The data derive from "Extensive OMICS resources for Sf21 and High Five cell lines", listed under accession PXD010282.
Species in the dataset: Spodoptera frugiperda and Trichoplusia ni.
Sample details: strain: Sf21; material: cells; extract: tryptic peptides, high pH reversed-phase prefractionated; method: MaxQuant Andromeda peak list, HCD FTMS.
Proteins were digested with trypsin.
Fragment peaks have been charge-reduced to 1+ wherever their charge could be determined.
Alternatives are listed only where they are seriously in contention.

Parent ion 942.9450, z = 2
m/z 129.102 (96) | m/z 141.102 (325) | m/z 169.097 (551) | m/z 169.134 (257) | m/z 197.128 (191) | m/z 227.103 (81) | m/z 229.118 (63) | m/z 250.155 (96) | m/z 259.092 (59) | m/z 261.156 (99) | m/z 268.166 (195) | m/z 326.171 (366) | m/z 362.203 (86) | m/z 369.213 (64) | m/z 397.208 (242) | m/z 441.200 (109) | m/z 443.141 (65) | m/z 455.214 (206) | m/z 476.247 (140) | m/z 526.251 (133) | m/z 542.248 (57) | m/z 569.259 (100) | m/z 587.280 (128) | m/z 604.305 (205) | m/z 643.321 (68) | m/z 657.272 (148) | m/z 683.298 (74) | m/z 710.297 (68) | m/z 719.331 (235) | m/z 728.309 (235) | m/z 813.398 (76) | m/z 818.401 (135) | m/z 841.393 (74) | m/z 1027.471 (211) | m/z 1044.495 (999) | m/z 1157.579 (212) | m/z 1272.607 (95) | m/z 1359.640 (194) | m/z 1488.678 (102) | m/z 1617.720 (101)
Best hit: APVEESDLPEVDQNTNK (confident)
PTMs: none; Theoretical neutral mass: 1883.8749 Da; Bond coverage: 13 of 16; Precursor neutral mass: 1883.875 Da; Residues the ladder does not order: A1-P2, P9-E10, N16-K17
Peak labels: 129.102 = y1-H2O+, 141.102 = a2+, 169.097 = b2+, 169.134 = int PV-CO, 197.128 = int PV, 227.103 = int PE, 229.118 = int VE, 250.155 = b3-H2O+, 259.092 = int EE, 261.156 = y2+, 268.166 = b3+, 326.171 = int PVE, 362.203 = y3+, 369.213 = a4+, 397.208 = b4+, 441.200 = int PEVD, 455.214 = int PVEE, 476.247 = y4+, 526.251 = b5+, 542.248 = int PVEES, 569.259 = int PEVDQ, 587.280 = y5-NH3+, 604.305 = y5+, 657.272 = int PVEESD, 683.298 = int PEVDQN, 710.297 = b7-H2O+, 719.331 = y6+, 728.309 = b7+, 813.398 = a8+, 818.401 = y7+, 841.393 = b8+, 1027.471 = y9-NH3+, 1044.495 = y9+, 1157.579 = y10+, 1272.607 = y11+, 1359.640 = y12+, 1488.678 = y13+, 1617.720 = y14+